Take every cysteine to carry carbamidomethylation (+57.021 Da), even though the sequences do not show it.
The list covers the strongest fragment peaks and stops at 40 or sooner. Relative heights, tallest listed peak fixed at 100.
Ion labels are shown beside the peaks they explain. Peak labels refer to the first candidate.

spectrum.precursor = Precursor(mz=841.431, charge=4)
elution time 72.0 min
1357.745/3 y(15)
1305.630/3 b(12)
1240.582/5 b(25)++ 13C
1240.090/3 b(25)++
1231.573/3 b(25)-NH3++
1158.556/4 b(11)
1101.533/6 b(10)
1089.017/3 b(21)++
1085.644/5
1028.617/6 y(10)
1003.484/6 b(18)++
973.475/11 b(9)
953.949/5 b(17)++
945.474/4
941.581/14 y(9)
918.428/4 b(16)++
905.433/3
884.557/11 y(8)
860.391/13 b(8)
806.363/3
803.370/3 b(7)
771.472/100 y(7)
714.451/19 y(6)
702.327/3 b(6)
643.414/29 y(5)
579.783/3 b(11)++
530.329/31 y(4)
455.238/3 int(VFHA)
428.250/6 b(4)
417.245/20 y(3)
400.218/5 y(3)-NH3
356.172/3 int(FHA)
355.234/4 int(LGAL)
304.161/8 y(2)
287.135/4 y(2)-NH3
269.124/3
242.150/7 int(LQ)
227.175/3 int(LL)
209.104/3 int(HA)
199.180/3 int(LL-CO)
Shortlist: {"KLADNCTGLQGFM[Oxidation]VFHAVGGGTGSGLGALLLER": "high"}
Chemical formula: C146H236N42O45S2
Matched intensity: 95%
Backbone bonds with an ion: 21 of 32
Residues the ladder does not order: K1-D4, N5-C6, M13-H16, T22-G23, E32-R33

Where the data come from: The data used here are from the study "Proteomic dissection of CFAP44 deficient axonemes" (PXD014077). Source organism: Leishmania mexicana MHOM/GT/2001/U1103. Conditions of this sample: strain: MHOM/GT/2001/U1103 Cas9 T7; material: flagellar skeletons (axonemes) of promastigotes; genotype: parental (Cas9 T7); extract: detergent- and salt-insoluble flagellar skeleton fraction. The sample was digested using trypsin. Instrument used: Q Exactive. Fragmentation used: HCD.